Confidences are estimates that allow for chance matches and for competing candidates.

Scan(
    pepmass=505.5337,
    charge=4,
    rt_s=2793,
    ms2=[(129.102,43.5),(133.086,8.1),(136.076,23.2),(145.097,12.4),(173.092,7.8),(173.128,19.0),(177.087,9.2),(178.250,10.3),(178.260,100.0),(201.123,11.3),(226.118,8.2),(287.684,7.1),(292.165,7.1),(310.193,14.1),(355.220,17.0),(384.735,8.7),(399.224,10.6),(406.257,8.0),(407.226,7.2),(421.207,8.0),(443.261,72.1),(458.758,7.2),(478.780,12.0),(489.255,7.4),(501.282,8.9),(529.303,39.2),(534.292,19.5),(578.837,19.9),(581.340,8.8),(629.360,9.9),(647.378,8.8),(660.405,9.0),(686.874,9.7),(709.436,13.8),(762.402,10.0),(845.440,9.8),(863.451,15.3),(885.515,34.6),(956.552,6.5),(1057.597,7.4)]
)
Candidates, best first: {"YKELLDTVTAPQKNLKSA": "99%"}
Modifications: none; Molecular formula: C90H151N23O29; Calculated mass: 2018.1048 Da; Mass error: +0.4 ppm; Species: Homo sapiens; Residues whose order the peaks leave open: Y1-K2, P11-Q12, K13-K16, S17-A18
Matched peaks: imm. Y (136.076), int(TA-CO) (145.097), int(TA) (173.092), y2 (177.087), y4-NH3^2 (201.123), int(PQ) (226.118), b2 (292.165), b3 (421.207), y8^2 (443.261), y9^2 (478.780), y10^2 (529.303), b4 (534.292), y11^2 (578.837), int(PQKNL) (581.340), y12^2 (629.360), b5 (647.378), y6 (660.405), y13^2 (686.874), int(PQKNLK) (709.436), b6 (762.402), b7-H2O (845.440), b7 (863.451), y8 (885.515), y9 (956.552), y10 (1057.597)

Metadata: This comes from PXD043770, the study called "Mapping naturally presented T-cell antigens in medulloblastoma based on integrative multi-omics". Species sampled: Homo sapiens. Peptides analyzed as is, no protease digest. Fragment spectra were generated by HCD and measured on Orbitrap Fusion Lumos.